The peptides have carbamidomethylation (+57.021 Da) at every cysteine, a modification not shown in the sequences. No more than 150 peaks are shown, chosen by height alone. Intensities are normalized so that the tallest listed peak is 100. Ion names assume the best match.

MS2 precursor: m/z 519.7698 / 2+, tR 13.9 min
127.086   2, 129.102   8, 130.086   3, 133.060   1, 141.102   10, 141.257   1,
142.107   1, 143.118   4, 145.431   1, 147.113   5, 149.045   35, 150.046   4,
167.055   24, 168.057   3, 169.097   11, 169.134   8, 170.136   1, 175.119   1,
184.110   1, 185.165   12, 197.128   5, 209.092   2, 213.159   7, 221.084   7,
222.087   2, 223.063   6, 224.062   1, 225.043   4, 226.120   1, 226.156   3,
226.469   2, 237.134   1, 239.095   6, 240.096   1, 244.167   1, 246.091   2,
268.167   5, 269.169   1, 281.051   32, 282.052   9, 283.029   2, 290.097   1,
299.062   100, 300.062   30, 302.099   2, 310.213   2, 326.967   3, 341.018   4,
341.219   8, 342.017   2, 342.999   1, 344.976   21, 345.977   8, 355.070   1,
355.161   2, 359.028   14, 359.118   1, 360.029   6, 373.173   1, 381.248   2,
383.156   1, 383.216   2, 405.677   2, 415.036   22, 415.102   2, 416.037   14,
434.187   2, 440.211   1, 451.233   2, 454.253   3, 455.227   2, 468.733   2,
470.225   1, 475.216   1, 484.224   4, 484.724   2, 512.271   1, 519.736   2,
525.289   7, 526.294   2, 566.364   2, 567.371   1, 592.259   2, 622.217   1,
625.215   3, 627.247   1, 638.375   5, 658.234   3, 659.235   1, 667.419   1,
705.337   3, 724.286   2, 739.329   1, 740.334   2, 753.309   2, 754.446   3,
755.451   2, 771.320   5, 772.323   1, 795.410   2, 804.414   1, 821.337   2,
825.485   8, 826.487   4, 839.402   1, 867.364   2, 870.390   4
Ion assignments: y1 = 175.119; y3 = 383.216; y4 = 454.253; y5 = 525.289; y6 = 638.375; b3 = 302.099; b4-H2O = 383.156; y5 isotope = 526.294
Peptide: EGDVLAAAHR - fairly confident
Modifications: none
Monoisotopic mass: 1037.5254 Da
Precursor error: -0.3 ppm
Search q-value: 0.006
Observed mass: 1037.525 Da
Residues the ladder does not order: E1-D3, A8-H9

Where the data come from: The sample: organism: Mycobacterium smegmatis; material: cell lysate immunoprecipitate; treatment: anti-FLAG pull-down; time: 12 h growth. The digest was prepared with trypsin. Data were collected with HCD fragmentation on orbitrap.